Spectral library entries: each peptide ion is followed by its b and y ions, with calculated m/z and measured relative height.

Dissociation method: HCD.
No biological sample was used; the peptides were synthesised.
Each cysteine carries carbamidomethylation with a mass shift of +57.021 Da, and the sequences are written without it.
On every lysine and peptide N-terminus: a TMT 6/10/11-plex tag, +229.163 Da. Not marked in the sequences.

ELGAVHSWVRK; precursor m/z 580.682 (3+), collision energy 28
359.213 52 b(1)+
376.276 77 y(1)+
409.266 11 y(4)++
418.745 33 b(6)++
452.782 13 y(5)++
462.261 48 b(7)++
472.297 23 b(2)+
521.311 20 y(6)++
529.318 36 b(3)+
600.355 66 b(4)+
604.835 16 b(9)++
606.364 16 y(8)++
634.875 43 y(9)++
682.885 21 b(10)++
691.417 75 y(10)++
699.424 100 b(5)+
904.557 18 y(5)+
1041.615 18 y(6)+

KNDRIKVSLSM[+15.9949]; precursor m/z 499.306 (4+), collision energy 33
166.053 100 y(1)+
253.085 33 y(2)+
294.218 11 b(1)++
408.753 67 b(3)++
543.685 22 b(8)+++
581.380 33 b(9)+++
610.391 67 b(10)+++

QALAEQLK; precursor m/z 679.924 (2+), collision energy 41
358.229 100 b(1)+
376.276 98 y(1)+
429.266 96 b(2)+
489.360 39 y(2)+
542.350 71 b(3)+
613.387 48 b(4)+
617.418 33 y(3)+
742.430 53 b(5)+
746.461 27 y(4)+
817.498 39 y(5)+
870.488 42 b(6)+
930.582 21 y(6)+
983.572 16 b(7)+
1001.619 34 y(7)+

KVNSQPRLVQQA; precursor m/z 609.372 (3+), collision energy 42
218.114 8 y(2)+
294.218 38 b(1)++
343.752 13 b(2)++
346.172 3 y(3)+
400.773 31 b(3)++
406.243 2 y(7)++
444.289 26 b(4)++
508.319 100 b(5)++
556.845 10 b(6)++
587.428 11 b(1)+
634.896 16 b(7)++
686.497 3 b(2)+
691.438 7 b(8)++
714.426 4 y(6)+
740.972 10 b(9)++
805.001 8 b(10)++
811.478 23 y(7)+
887.571 5 b(4)+
939.537 4 y(8)+
1015.630 9 b(5)+
1026.569 8 y(9)+
1112.683 2 b(6)+
1140.612 12 y(10)+
1239.680 11 y(11)+

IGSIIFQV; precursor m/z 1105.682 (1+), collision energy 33
246.145 2 y(2)+
343.254 24 b(1)+
393.213 3 y(3)+
400.276 12 b(2)+
487.308 65 b(3)+
600.392 100 b(4)+
713.476 94 b(5)+
860.544 42 b(6)+
988.603 27 b(7)+